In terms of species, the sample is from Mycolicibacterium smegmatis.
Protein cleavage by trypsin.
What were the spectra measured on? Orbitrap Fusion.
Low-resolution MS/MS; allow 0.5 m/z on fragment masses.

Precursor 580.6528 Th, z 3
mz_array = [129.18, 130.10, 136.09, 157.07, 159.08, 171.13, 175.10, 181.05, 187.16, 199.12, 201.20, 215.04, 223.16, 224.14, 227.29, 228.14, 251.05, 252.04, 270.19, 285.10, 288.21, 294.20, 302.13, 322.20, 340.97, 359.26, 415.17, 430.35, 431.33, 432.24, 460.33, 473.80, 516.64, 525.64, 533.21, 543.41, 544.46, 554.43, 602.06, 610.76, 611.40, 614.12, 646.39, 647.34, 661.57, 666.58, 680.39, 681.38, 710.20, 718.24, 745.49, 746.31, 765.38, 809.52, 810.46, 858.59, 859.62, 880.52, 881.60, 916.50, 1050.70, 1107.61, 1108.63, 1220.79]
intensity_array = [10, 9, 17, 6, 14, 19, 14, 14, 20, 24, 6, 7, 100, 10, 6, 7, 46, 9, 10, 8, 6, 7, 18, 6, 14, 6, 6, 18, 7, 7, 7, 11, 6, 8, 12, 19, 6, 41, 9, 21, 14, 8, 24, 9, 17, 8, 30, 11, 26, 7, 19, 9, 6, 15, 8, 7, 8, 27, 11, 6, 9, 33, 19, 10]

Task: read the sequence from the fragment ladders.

The precursor's neutral mass is 1738.937 Da, given m/z 580.6528 and charge 3+.

We read the y series from the C-terminus, starting from water plus a proton (19.018):
y1 175.10: +156.08 = R
y2 288.21: +113.11 = L/I
y3 359.26: +71.05 = A
y4 430.35: +71.09 = A
y5 543.41: +113.06 = L/I
y6 680.39: +136.98 = H
y7 809.52: +129.13 = E
y8 880.52: +71.00 = A
y10 1050.70: +170.18 = a gap that could be A + V, or G + L/I
y11 1107.61: +56.91 = G
y12 1220.79: +113.18 = L/I
From the last y ion to the whole peptide (MH+): 519.15 = a gap, not read here

The b series is read from the N-terminus and starts from a proton (1.007):
b2 251.05: +250.04 = a gap that could be H + L/I, or S + Y
b3 322.20: +71.15 = A

b 322.20 plus y 1220.79 differs from the neutral mass plus two protons by 197.96 = a gap that could be P + T, or V + V

Result: <gap 250.04>A<gap 197.96>LG<gap 170.18>AEHLAALR, incomplete where a mass is shown. Leu and Ile weigh the same, so both are written L.

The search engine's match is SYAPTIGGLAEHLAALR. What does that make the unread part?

SY accounts for the 250.04 gap (calc. 250.095).
PT accounts for the 197.96 gap (calc. 198.100).
GL accounts for the 170.18 gap (calc. 170.106).
Its calculated mass is 1738.937 Da, and the precursor gives 1738.937.

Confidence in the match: very strong, 99%
Fragment assignments: 175.10 = y_1, 288.21 = y_2, 359.26 = y_3, 430.35 = y_4, 543.41 = y_5, 680.39 = y_6, 340.97 = y_6^2, 809.52 = y_7, 880.52 = y_8, 1050.70 = y_10, 1107.61 = y_11, 554.43 = y_11^2, 1220.79 = y_12, 610.76 = y_12^2, 661.57 = y_13^2, 710.20 = y_14^2, 473.80 = y_14^3, 745.49 = y_15^2, 251.05 = b_2, 322.20 = b_3, 157.07 = y_1-18, 270.19 = y_2-18, 602.06 = y_12-18^2, 223.16 = a_2, 136.09 = Y immonium, 431.33 = y_4 M+1, 544.46 = y_5 M+1, 681.38 = y_6 M+1, 810.46 = y_7 M+1, 881.60 = y_8 M+1, 1108.63 = y_11 M+1